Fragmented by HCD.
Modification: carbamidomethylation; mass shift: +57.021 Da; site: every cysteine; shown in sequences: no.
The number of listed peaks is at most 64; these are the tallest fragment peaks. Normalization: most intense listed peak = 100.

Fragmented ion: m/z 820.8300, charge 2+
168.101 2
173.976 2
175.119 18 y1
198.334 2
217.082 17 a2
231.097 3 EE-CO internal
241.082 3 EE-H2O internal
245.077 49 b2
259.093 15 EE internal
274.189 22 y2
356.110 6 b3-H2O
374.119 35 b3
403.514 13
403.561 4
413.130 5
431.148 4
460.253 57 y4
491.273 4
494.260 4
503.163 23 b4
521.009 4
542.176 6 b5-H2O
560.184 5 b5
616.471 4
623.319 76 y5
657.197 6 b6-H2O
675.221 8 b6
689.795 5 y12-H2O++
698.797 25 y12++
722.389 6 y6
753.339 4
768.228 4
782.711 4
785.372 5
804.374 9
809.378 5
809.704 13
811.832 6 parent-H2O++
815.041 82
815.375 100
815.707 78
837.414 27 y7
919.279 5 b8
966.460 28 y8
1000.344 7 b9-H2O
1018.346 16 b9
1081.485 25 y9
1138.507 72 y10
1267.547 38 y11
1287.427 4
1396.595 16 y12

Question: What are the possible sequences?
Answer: DEEEGDEDVYGEVR (almost certain, 99%)